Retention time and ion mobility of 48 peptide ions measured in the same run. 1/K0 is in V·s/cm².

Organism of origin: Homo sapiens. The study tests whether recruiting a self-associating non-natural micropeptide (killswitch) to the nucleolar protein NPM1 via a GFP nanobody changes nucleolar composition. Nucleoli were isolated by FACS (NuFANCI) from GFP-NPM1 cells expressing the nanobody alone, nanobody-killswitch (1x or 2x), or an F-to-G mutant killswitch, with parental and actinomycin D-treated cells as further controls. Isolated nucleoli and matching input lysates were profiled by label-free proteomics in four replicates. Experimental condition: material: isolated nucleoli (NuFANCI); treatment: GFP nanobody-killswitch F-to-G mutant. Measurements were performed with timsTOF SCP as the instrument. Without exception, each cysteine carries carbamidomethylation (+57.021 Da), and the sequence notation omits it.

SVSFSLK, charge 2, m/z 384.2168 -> 1/K0 0.721, RT 28.5 min
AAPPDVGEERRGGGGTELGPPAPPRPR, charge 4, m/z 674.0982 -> 1/K0 0.914, RT 22.8 min
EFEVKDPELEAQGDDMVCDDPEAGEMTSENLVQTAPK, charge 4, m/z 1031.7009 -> 1/K0 1.126, RT 42.5 min
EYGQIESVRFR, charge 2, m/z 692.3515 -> 1/K0 0.990, RT 27.8 min
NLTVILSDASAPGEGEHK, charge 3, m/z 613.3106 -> 1/K0 0.896, RT 35.4 min
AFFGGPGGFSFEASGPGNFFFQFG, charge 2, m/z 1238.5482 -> 1/K0 1.319, RT 64.3 min
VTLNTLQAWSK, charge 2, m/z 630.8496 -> 1/K0 0.934, RT 38.1 min
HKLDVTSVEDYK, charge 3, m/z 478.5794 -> 1/K0 0.777, RT 22.7 min
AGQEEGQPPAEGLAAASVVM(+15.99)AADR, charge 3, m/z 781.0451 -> 1/K0 1.068, RT 38.3 min
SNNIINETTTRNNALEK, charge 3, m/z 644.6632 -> 1/K0 0.865, RT 24.1 min
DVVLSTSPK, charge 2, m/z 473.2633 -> 1/K0 0.826, RT 20.6 min
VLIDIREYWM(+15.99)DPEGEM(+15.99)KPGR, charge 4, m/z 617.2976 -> 1/K0 0.889, RT 42.9 min
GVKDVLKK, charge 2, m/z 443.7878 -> 1/K0 0.794, RT 23.4 min
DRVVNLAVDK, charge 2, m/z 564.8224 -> 1/K0 0.884, RT 22.1 min
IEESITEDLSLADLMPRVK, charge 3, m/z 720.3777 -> 1/K0 0.973, RT 54.5 min
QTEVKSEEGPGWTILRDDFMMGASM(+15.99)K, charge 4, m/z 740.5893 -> 1/K0 0.959, RT 47.2 min
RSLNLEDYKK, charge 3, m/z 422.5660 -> 1/K0 0.729, RT 17.5 min
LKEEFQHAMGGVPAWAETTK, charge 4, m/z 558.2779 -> 1/K0 0.905, RT 35.0 min
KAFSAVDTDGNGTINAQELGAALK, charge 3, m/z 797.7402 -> 1/K0 1.004, RT 39.9 min
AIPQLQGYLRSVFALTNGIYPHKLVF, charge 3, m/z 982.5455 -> 1/K0 1.208, RT 62.8 min
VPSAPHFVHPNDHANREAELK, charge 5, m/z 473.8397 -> 1/K0 0.801, RT 20.2 min
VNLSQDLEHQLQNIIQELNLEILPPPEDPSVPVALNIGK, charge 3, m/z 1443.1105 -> 1/K0 1.232, RT 64.5 min
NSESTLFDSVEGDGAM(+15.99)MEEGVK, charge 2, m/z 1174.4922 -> 1/K0 1.250, RT 41.7 min
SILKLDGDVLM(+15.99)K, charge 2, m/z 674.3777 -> 1/K0 1.006, RT 36.3 min
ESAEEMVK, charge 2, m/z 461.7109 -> 1/K0 0.785, RT 15.4 min
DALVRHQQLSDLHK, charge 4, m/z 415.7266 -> 1/K0 0.704, RT 18.0 min
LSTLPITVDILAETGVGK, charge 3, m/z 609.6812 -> 1/K0 0.915, RT 58.8 min
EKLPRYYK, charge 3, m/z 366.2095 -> 1/K0 0.708, RT 14.7 min
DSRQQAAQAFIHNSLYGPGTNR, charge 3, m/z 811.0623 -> 1/K0 1.031, RT 35.0 min
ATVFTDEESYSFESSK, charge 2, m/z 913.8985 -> 1/K0 1.099, RT 34.4 min
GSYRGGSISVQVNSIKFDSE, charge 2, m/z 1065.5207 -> 1/K0 1.218, RT 36.4 min
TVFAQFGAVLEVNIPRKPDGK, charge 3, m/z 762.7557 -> 1/K0 0.999, RT 48.6 min
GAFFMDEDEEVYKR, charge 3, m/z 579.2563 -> 1/K0 0.810, RT 35.0 min
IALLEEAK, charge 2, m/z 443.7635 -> 1/K0 0.795, RT 30.1 min
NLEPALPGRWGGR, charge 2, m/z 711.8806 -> 1/K0 0.983, RT 33.2 min
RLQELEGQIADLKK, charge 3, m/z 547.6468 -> 1/K0 0.815, RT 29.7 min
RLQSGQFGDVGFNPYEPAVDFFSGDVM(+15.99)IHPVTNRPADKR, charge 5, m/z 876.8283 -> 1/K0 1.043, RT 49.9 min
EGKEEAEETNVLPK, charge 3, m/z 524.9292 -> 1/K0 0.770, RT 19.7 min
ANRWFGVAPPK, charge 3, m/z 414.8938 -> 1/K0 0.761, RT 29.9 min
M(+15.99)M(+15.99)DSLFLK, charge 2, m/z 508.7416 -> 1/K0 0.853, RT 31.0 min
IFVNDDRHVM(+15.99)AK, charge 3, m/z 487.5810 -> 1/K0 0.790, RT 15.8 min
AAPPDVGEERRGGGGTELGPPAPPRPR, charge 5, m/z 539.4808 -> 1/K0 0.842, RT 22.9 min
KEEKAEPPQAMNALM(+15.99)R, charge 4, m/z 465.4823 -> 1/K0 0.766, RT 20.6 min
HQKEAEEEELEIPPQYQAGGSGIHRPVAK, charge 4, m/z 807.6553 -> 1/K0 0.985, RT 27.0 min
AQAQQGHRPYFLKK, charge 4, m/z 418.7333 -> 1/K0 0.717, RT 13.9 min
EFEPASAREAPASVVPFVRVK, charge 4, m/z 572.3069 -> 1/K0 0.909, RT 39.2 min
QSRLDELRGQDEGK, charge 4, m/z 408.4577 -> 1/K0 0.743, RT 15.5 min
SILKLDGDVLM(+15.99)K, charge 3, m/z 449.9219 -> 1/K0 0.769, RT 36.3 min